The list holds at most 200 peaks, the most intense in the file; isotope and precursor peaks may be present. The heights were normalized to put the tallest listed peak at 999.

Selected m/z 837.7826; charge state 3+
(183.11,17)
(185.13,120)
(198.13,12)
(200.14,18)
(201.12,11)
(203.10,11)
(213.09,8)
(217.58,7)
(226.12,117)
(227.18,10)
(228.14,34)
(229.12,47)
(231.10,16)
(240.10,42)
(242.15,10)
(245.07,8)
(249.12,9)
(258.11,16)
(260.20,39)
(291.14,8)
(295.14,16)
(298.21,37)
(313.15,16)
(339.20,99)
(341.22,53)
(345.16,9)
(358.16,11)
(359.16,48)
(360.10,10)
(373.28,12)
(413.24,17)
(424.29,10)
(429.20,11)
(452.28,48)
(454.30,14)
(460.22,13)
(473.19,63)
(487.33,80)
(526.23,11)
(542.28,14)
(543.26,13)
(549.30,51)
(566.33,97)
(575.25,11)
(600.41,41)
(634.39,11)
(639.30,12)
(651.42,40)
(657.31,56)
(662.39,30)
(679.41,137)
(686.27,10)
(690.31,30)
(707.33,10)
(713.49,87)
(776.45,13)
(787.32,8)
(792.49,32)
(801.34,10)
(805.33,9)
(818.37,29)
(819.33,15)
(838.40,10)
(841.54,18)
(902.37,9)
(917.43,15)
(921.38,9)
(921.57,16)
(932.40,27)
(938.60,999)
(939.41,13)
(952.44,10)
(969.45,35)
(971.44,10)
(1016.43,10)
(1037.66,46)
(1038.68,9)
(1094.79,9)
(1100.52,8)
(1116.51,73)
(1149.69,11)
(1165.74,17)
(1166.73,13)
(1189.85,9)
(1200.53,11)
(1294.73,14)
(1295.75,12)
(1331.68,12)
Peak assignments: 260.20 y2, 373.28 y3, 487.33 y4, 600.41 y5, 713.49 y6, 841.54 y7, 938.60 y8, 1037.66 y9, 1165.74 y10, 185.13 b2, 298.21 b3, 413.24 b4, 542.28 b5, 657.31 b6, 969.45 b9, 1116.51 b10, 921.57 y8-NH3, 639.30 b6-H2O, 1200.53 b11-NH3, 198.13 int(PQ-CO), 200.14 int(QV-CO), 201.12 int(LD-CO), 203.10 int(TE-CO), 213.09 int(DP), 226.12 int(PQ), 227.18 int(IL), 228.14 int(QV), 229.12 int(LD), 231.10 int(TE), 240.10 int(EQ-H2O), 242.15 int(QL), 245.07 int(DE), 249.12 int(FT), 258.11 int(EQ), 295.14 int(PTN-H2O), 313.15 int(PTN), 339.20 int(PQL), 341.22 int(LLN), 358.16 int(LDE), 359.16 int(TEQ), 360.10 int(DED), 452.28 int(PQLL), 454.30 int(LLNI), 460.22 int(PTNF), 473.19 int(LDED), 566.33 int(PQLLN), 679.41 int(PQLLNI), 690.31 int(PTNFTE)
Shortlist:
  AILDEDPTNFTEQVPQLLNILK (confidence 99%)
PTMs: none
Error: -0.3 ppm
Bonds covered: 16 of 21
Observed mass: 2510.326 Da
Order taken from the database: A1-I2, P7-N9, T11-E12, L21-K22

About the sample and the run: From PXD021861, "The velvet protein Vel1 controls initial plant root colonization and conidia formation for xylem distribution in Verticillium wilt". Derived from Verticillium dahliae JR2. Experimental condition: strain: JR2; material: mycelium; medium: potato dextrose medium; time: 72 h growth; extract: GFP-Trap affinity pull-down. Digest: trypsin. Recorded on Q Exactive HF. Fragments with a clear isotope pattern were recalculated as singly charged ions.